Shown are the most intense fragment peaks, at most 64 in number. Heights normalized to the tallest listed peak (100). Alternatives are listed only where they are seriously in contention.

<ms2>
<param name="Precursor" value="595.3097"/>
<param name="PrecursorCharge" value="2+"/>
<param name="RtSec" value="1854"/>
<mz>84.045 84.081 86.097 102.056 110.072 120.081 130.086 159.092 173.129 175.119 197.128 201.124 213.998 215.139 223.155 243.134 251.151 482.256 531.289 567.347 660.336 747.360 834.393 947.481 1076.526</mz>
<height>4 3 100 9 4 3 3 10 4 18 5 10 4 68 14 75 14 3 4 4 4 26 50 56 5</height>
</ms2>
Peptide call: LELSSEEVQR (99%)
Modified residues: none
Molecular formula: C49H84N14O20
Calculated mass: 1188.5986 Da
Share of listed intensity explained: 87%
Backbone bonds with an ion: 7 of 9
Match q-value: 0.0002
Measured neutral mass: 1188.605 Da
Annotation:
imm. E-H2O 84.05
imm. L/I 86.10
imm. E 102.06
internal LS-CO 173.13
y1 175.12
internal LS 201.12
a2 215.14
b2 243.13
y4 531.29
y5 660.34
y6 747.36
y7 834.39
y8 947.48
y9 1076.53

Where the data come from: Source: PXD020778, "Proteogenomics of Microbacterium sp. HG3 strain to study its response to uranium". Species: Microbacterium sp. The sample: strain: HG3. Protease for the digest: trypsin. The instrument used was Q Exactive HF.